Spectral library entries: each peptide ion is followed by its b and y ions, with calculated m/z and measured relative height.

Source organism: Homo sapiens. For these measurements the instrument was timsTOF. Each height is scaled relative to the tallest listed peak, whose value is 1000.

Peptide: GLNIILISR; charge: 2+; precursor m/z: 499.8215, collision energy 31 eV
(285.156,500) = b3+,
(375.235,448) = y3+,
(398.240,371) = b4+,
(488.319,887) = y4+,
(511.324,206) = b5+,
(601.403,799) = y5+,
(714.487,1000) = y6+,
(828.530,778) = y7+

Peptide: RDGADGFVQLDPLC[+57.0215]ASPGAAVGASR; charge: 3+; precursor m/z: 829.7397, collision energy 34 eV
(390.210,735) = y4+,
(393.217,550) = y9++,
(400.194,490) = b4+,
(473.723,702) = b9++,
(489.278,563) = y5+,
(530.265,444) = b10++,
(552.267,404) = y12++,
(560.315,411) = y6+,
(572.242,305) = b6+,
(587.778,623) = b11++,
(631.352,649) = y7+,
(636.304,377) = b12++,
(657.335,1000) = y14++,
(688.374,490) = y8+,
(692.846,404) = b13++,
(719.311,682) = b7+,
(772.862,523) = b14++,
(785.426,808) = y9+,
(808.380,411) = b15++,
(818.379,318) = b8+,
(835.420,828) = y17++,
(851.896,583) = b16++,
(872.458,358) = y10+,
(884.954,252) = y18++,
(943.496,225) = y11+,
(946.438,305) = b9+,
(1049.505,318) = b21++,
(1059.522,596) = b10+,
(1103.526,265) = y12+,
(1174.549,503) = b11+,
(1384.686,464) = b13+,
(1428.690,305) = y15+

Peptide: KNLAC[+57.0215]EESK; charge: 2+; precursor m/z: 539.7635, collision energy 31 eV
(356.229,403) = b3+,
(363.187,403) = y3+,
(427.266,252) = b4+,
(492.230,460) = y4+,
(587.297,353) = b5+,
(652.261,388) = y5+,
(716.340,1000) = b6+,
(723.298,662) = y6+,
(836.382,583) = y7+,
(845.382,410) = b7+,
(932.414,151) = b8+,
(950.425,489) = y8+

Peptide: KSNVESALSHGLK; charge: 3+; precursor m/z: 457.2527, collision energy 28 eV
(317.218,305) = y3+,
(327.700,1000) = y6++,
(330.177,487) = b3+,
(429.246,630) = b4+,
(454.277,682) = y4+,
(541.309,552) = y5+,
(558.288,325) = b5+,
(612.323,740) = b12++,
(645.320,299) = b6+,
(654.393,396) = y6+,
(716.357,247) = b7+,
(725.430,344) = y7+,
(812.462,513) = y8+,
(916.473,318) = b9+,
(941.505,442) = y9+